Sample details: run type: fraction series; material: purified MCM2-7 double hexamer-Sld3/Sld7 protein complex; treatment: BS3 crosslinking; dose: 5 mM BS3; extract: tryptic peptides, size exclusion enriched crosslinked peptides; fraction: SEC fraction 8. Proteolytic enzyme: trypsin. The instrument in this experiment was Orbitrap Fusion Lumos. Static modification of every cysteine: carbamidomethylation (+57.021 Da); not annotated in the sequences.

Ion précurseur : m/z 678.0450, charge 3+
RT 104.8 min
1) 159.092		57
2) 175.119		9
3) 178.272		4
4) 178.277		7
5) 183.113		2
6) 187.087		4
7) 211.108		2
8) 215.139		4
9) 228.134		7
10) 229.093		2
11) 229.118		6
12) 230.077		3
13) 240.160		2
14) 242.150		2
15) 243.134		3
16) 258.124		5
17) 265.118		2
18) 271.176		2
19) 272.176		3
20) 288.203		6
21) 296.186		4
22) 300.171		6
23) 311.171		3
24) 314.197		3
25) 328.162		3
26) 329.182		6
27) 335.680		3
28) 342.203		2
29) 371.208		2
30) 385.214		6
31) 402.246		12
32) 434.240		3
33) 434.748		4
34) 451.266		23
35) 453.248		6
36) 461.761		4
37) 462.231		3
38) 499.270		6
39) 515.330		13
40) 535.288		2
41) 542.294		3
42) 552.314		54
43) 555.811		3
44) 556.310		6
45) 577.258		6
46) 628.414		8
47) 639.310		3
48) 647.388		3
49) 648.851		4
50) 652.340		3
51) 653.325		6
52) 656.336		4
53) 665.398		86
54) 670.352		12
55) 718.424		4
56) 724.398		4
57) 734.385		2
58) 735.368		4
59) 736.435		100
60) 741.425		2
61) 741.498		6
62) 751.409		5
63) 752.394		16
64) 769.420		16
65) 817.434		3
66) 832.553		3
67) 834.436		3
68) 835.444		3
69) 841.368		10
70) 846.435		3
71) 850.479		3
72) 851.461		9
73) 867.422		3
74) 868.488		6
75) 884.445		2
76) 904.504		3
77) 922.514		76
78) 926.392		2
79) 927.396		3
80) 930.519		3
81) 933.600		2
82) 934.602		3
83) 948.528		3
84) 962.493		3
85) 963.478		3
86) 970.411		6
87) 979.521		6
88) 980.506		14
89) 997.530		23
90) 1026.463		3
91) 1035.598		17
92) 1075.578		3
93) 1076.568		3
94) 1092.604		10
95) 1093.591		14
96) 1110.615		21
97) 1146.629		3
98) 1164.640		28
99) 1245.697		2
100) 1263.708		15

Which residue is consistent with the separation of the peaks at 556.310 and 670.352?
Gap of 114.042 observed, consistent with residue mass 114.043 for asparagine (N).

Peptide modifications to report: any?
No.

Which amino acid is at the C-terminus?
Arginine, R.

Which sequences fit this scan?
{"LNTLNNVVELWALTYLR": "almost certain"}

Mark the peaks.
159.092 [immonium W], 175.119 [y1], 211.108 [b2-NH3], 215.139 [int(TL)], 228.134 [b2], 229.093 [int(NN)], 229.118 [int(VE)], 243.134 [int(EL)], 258.124 [int(WA)], 265.118 [int(TY)], 271.176 [y2-NH3], 272.176 [int(LW-CO)], 288.203 [y2], 300.171 [int(LW)], 311.171 [b3-H2O], 328.162 [int(NNV)], 329.182 [b3], 342.203 [int(VEL)], 371.208 [int(LWA)], 434.240 [y3-NH3], 451.266 [y3], 453.248 [y7-NH3++], 461.761 [y7++], 535.288 [y4-NH3], 552.314 [y4], 556.310 [b5], 647.388 [y5-H2O], 652.340 [b6-H2O], 653.325 [b6-NH3], 665.398 [y5], 670.352 [b6], 718.424 [y6-H2O], 736.435 [y6], 741.425 [a7], 751.409 [b7-H2O], 752.394 [b7-NH3], 769.420 [b7], 850.479 [b8-H2O], 851.461 [b8-NH3], 868.488 [b8], 904.504 [y7-H2O], 922.514 [y7], 979.521 [b9-H2O], 980.506 [b9-NH3], 997.530 [b9], 1035.598 [y8], 1092.604 [b10-H2O], 1093.591 [b10-NH3], 1110.615 [b10], 1146.629 [y9-H2O], 1164.640 [y9], 1245.697 [y10-H2O], 1263.708 [y10]

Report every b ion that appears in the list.
b2, b3, b5, b6, b7, b8, b9 and b10.

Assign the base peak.
At m/z 736.435 the ion is y6, which denotes the last 6 residues (ALTYLR), charge 1+.

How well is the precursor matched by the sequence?
Since the calculated m/z is 678.0457, the error works out to -1.1 ppm.

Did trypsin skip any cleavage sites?
Missed sites: 0.